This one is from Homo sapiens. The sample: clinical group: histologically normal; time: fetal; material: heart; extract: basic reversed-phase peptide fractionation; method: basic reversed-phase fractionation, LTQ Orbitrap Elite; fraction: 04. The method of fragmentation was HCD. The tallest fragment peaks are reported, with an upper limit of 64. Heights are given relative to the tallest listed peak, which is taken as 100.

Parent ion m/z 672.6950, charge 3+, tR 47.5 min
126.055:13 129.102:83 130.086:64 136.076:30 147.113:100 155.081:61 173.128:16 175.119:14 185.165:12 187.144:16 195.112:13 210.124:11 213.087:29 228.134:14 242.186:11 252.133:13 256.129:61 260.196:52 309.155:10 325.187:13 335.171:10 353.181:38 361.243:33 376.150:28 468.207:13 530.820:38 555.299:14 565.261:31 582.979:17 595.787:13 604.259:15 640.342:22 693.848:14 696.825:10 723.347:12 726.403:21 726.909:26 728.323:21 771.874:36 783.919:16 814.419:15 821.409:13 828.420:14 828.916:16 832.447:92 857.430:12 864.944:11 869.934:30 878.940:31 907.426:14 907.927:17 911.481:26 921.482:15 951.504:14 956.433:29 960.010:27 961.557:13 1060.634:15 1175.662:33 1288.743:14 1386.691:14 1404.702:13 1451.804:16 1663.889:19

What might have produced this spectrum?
{"PPGTPDYIDVTRETITLK": 0.99}

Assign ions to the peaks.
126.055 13 ?
129.102 83 y1-18
130.086 64 y1-17
136.076 30 imm(Y)
147.113 100 y1
155.081 61 PG internal
173.128 16 ?
175.119 14 ?
185.165 12 ?
187.144 16 ?
195.112 13 b2
210.124 11 ?
213.087 29 PD internal
228.134 14 ?
242.186 11 y2-18
252.133 13 b3
256.129 61 PGT internal
260.196 52 y2
309.155 10 ?
325.187 13 a4
335.171 10 b4-18
353.181 38 b4
361.243 33 y3
376.150 28 PDY internal
468.207 13 PGTPD internal
530.820 38 y9^2
555.299 14 ?
565.261 31 b6
582.979 17 ?
595.787 13 ?
604.259 15 PDYID internal
640.342 22 y17^3
693.848 14 ?
696.825 10 ?
723.347 12 ?
726.403 21 y12^2
726.909 26 y12^2 iso1
728.323 21 b7
771.874 36 b14^2
783.919 16 y13^2
814.419 15 ?
821.409 13 ?
828.420 14 b15^2
828.916 16 b15^2 iso1
832.447 92 y14^2
857.430 12 ?
864.944 11 ?
869.934 30 b16-18^2
878.940 31 b16^2
907.426 14 ?
907.927 17 ?
911.481 26 y16^2
921.482 15 ?
951.504 14 ?
956.433 29 b9
960.010 27 y17^2
961.557 13 y8
1060.634 15 y9
1175.662 33 y10
1288.743 14 y11
1386.691 14 ?
1404.702 13 ?
1451.804 16 y12
1663.889 19 y14